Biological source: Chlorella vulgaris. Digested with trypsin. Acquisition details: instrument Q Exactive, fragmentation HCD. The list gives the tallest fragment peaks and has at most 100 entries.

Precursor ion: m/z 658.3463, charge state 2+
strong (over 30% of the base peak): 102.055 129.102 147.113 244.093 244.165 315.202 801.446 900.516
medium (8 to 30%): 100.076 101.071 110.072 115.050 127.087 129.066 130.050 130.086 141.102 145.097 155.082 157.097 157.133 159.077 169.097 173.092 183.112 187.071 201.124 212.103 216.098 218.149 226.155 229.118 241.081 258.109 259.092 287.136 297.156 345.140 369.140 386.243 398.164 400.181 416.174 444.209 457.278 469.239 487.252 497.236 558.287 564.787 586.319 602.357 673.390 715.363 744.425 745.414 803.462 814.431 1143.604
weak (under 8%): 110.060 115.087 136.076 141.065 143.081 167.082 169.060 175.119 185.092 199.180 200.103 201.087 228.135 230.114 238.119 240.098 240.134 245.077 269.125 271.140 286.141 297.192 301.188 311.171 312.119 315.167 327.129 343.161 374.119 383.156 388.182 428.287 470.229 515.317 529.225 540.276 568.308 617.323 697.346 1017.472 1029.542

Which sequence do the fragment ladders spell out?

The neutral mass of the precursor (m/z 658.3463, 2+) is 1314.678 Da.

y ions in order from the C-terminus, measured from water plus a proton (19.018):
y1 147.113: +128.095 = K
y2 244.165: +97.052 = P
y3 315.202: +71.037 = A
y4 428.287: +113.085 = L/I
y5 515.317: +87.030 = S
y6 602.357: +87.040 = S
y7 673.390: +71.033 = A
y8 744.425: +71.035 = A
y9 801.446: +57.021 = G
y10 900.516: +99.070 = V
y(n) 1143.604: +243.088 = perhaps D + Q, or E + N, or G + W (order unknown)
Last y ion to whole peptide (MH+): 172.08 = perhaps A + T (order unknown)

b series, read from the N-terminus, starting from a proton (1.007):
b2 173.092: +172.085 = perhaps A + T (order unknown)
b3 230.114: +57.022 = G
b4 287.136: +57.022 = G
b5 416.174: +129.038 = E

Sequence with mass gaps: (172.085 Da)GGEVGAASSLAPK. Leu and Ile weigh the same, so both are written L.

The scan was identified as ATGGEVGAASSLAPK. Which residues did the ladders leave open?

- AT: calculated 172.085, observed 172.085
Its calculated mass is 1314.678 Da, and the precursor gives 1314.678.

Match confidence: secure
Marked peaks: 101.071 (internal GA-CO), 102.055 (imm(E)), 115.050 (internal GG), 115.087 (internal AA-CO), 129.066 (internal GA), 129.102 (y1-H2O), 130.086 (y1-NH3), 141.065 (internal TG-H2O), 141.102 (internal AP-CO), 143.081 (internal AA), 145.097 (a2), 147.113 (y1), 155.082 (b2-H2O), 157.097 (internal VG), 159.077 (internal TG), 169.060 (internal GE-H2O), 169.097 (internal AP), 173.092 (b2), 183.112 (internal SL-H2O), 187.071 (internal GE), 200.103 (internal GAA), 201.124 (internal SL), 212.103 (b3-H2O), 216.098 (internal TGG), 226.155 (y2-H2O), 228.135 (internal VGA), 229.118 (internal EV), 230.114 (b3), 244.093 (internal GGE), 244.165 (y2), 269.125 (b4-H2O), 286.141 (internal GEV), 287.136 (b4), 297.192 (y3-H2O), 315.202 (y3), 343.161 (internal GGEV), 345.140 (internal TGGE), 388.182 (a5), 398.164 (b5-H2O), 416.174 (b5), 428.287 (y4), 497.236 (b6-H2O), 515.317 (y5), 602.357 (y6), 673.390 (y7), 744.425 (y8), 801.446 (y9), 900.516 (y10), 1143.604 (y13)